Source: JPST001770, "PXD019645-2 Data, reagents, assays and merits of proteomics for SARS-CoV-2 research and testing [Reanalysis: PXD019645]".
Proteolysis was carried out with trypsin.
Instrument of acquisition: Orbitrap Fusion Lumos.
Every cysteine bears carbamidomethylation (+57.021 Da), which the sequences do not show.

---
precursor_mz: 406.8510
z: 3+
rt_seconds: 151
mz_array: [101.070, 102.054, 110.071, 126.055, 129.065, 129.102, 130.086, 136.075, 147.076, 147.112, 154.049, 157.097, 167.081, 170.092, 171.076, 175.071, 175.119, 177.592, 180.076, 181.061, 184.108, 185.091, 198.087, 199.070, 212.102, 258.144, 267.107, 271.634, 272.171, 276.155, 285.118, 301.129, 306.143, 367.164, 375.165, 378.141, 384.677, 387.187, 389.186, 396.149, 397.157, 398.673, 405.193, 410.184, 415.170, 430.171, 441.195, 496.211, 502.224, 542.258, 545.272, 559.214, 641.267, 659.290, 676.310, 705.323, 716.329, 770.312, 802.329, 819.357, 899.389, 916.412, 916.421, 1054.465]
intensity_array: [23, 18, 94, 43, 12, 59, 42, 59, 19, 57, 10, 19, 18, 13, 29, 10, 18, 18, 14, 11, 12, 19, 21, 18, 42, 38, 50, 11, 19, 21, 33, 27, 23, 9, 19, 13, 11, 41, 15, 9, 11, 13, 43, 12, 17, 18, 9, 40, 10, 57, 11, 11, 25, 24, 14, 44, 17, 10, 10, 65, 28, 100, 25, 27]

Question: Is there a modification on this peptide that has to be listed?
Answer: No, there is none to report.

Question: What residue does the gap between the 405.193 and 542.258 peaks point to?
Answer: gap=137.065; residue=histidine (H); residue mass=137.059

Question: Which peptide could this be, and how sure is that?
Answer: QSSPNYHEEK, probability 99%

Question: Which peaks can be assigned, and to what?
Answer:
- y7, 916.412
- H immonium, 110.071
- y6, 819.357
- y1-H2O, 129.102
- Y immonium, 136.075
- y4, 542.258
- y1, 147.112
- int(HE), 267.107
- y5, 705.323
- y3, 405.193
- y1-NH3, 130.086
- int(PN), 212.102
- y3-H2O, 387.187
- b5-H2O, 496.211
- y2-H2O, 258.144
- b3-H2O, 285.118
- y7-NH3, 899.389
- int(YH), 301.129
- int(PNYHE), 641.267
- b6-H2O, 659.290
- y7+++, 306.143
- a1, 101.070
- y2, 276.155
- b2-H2O, 198.087
- int(SS-CO), 147.076
- int(PNY), 375.165
- int(SP-CO), 157.097
- int(SP), 185.091
- b2-NH3, 199.070
- int(SP-H2O), 167.081
- E immonium, 102.054
- int(YHE), 430.171
- int(NYH), 415.170
- int(HEE-H2O), 378.141
- b7-H2O++, 398.673
- int(PN-CO), 184.108
- y6++, 410.184
- int(YHEE), 559.214
- y4++, 271.634
- int(PNYHEE), 770.312
- int(SS), 175.071
- y8++, 502.224
- y6-NH3, 802.329
- int(HEE), 396.149